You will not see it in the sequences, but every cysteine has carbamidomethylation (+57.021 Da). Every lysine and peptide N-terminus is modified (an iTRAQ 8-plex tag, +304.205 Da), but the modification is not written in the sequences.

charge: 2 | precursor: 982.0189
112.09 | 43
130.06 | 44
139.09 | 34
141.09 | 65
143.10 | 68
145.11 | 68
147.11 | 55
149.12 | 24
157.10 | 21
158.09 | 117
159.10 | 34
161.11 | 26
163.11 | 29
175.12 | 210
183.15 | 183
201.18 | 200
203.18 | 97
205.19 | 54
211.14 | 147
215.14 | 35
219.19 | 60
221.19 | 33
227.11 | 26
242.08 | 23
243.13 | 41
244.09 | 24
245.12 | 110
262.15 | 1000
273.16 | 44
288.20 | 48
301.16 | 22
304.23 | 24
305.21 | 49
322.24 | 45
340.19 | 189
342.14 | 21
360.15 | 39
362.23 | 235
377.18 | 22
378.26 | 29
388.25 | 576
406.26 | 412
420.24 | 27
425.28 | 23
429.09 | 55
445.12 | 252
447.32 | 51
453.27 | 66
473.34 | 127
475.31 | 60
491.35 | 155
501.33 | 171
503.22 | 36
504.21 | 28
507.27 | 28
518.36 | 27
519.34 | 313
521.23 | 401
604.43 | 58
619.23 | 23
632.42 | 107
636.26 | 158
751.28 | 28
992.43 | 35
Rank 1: TLLPLELQDDGSDSR, firm, 99%
Modified residues: only the fixed ones
Calculated monoisotopic mass: 1962.0213 Da
Precursor error: +1.0 ppm
Bond coverage: 10 of 14
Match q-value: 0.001
Precursor neutral mass: 1962.023 Da
Labelled peaks:
112.09 | 43 <immonium R-NH3>
130.06 | 44 <?>
139.09 | 34 <?>
141.09 | 65 <?>
143.10 | 68 <?>
145.11 | 68 <?>
147.11 | 55 <?>
149.12 | 24 <?>
157.10 | 21 <?>
158.09 | 117 <y1-NH3>
159.10 | 34 <?>
161.11 | 26 <?>
163.11 | 29 <?>
175.12 | 210 <y1>
183.15 | 183 <internal LP-CO>
201.18 | 200 <?>
203.18 | 97 <?>
205.19 | 54 <?>
211.14 | 147 <internal LP>
215.14 | 35 <internal LE-CO>
219.19 | 60 <?>
221.19 | 33 <?>
227.11 | 26 <?>
242.08 | 23 <?>
243.13 | 41 <internal LE>
244.09 | 24 <internal QD>
245.12 | 110 <y2-NH3>
262.15 | 1000 <y2>
273.16 | 44 <?>
288.20 | 48 <?>
301.16 | 22 <?>
304.23 | 24 <?>
305.21 | 49 <tag ion>
322.24 | 45 <?>
340.19 | 189 <internal PLE>
342.14 | 21 <?>
360.15 | 39 <y3-NH3>
362.23 | 235 <?>
377.18 | 22 <y3>
378.26 | 29 <a1>
388.25 | 576 <?>
406.26 | 412 <b1>
420.24 | 27 <?>
425.28 | 23 <?>
429.09 | 55 <?>
445.12 | 252 <?>
447.32 | 51 <?>
453.27 | 66 <internal LPLE>
473.34 | 127 <?>
475.31 | 60 <?>
491.35 | 155 <a2>
501.33 | 171 <b2-H2O>
503.22 | 36 <y5-H2O>
504.21 | 28 <y5-NH3>
507.27 | 28 <?>
518.36 | 27 <?>
519.34 | 313 <b2>
521.23 | 401 <y5>
604.43 | 58 <a3>
619.23 | 23 <y6-NH3>
632.42 | 107 <b3>
636.26 | 158 <y6>
751.28 | 28 <y7>
992.43 | 35 <y9>

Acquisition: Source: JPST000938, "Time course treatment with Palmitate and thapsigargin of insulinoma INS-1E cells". Source species: Rattus rattus. The sample: material: INS-1E insulinoma cells; strain: INS-1E. Digest: trypsin. The instrument was LTQ Orbitrap Velos, and the fragmentation method was HCD.